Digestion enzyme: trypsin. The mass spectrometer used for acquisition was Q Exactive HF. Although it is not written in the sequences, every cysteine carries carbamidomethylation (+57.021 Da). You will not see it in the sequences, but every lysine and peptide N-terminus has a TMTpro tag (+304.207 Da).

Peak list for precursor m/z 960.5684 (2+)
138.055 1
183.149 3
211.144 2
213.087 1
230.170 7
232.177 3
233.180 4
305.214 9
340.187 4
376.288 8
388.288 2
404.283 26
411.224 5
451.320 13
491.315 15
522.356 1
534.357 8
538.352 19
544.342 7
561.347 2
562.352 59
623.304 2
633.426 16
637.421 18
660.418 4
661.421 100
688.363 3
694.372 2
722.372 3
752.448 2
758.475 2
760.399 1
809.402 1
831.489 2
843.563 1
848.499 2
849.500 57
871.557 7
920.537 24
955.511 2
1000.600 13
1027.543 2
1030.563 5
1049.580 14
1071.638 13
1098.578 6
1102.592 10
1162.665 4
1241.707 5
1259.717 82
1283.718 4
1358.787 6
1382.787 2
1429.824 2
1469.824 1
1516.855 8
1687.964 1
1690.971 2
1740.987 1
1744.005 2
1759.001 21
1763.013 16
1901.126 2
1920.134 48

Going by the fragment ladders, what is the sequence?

A precursor at m/z 960.5684 with charge 2+ means a neutral mass of 1919.122 Da.

y ions: C-terminus first, starting mass water plus a proton (19.018):
y1 451.320: +432.302 = K(+304.21)
y2 538.352: +87.032 = S
y3 637.421: +99.069 = V
y4 752.448: +115.027 = D
y5 849.500: +97.052 = P
y6 920.537: +71.037 = A
y7 1049.580: +129.043 = E
y8 1162.665: +113.085 = L/I
y9 1259.717: +97.052 = P
y10 1358.787: +99.070 = V
y11 1429.824: +71.037 = A
y12 1516.855: +87.031 = S
Gap between the last y ion and the whole peptide (MH+): 403.27 = V with the terminal +304.21

b series, read from the N-terminus, starting from a proton (1.007):
b1 404.283: +403.276 = V with the terminal +304.21
b2 491.315: +87.032 = S
b3 562.352: +71.037 = A
b4 661.421: +99.069 = V
b5 758.475: +97.054 = P
b6 871.557: +113.082 = L/I
b7 1000.600: +129.043 = E
b8 1071.638: +71.038 = A
b10 1283.718: +212.080 = a gap (could be D + P, in either order)
b11 1382.787: +99.069 = V
b12 1469.824: +87.037 = S
Last b ion to whole peptide (MH+, less water): 432.29 = K(+304.21)

The match is the peptide VSAVPIEAPDVSK. Its calculated mass is 1919.122 Da. Note that the steps do not separate L from I.

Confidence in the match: secure
Ion assignments: 183.15 = int(PI-CO) | 211.14 = int(PI) | 213.09 = int(PD) | 305.21 = tag ion | 340.19 = int(PIE) | 376.29 = a1 | 404.28 = b1 | 411.22 = int(PIEA) | 451.32 = y1 | 491.32 = b2 | 534.36 = a3 | 538.35 = y2 | 544.34 = b3-H2O | 562.35 = b3 | 623.30 = int(PIEAPD) | 633.43 = a4 | 637.42 = y3 | 661.42 = b4 | 752.45 = y4 | 758.48 = b5 | 831.49 = y5-H2O | 843.56 = a6 | 849.50 = y5 | 871.56 = b6 | 920.54 = y6 | 1000.60 = b7 | 1049.58 = y7 | 1071.64 = b8 | 1162.67 = y8 | 1241.71 = y9-H2O | 1259.72 = y9 | 1283.72 = b10 | 1358.79 = y10 | 1382.79 = b11 | 1429.82 = y11 | 1469.82 = b12 | 1516.86 = y12 | 1920.13 = precursor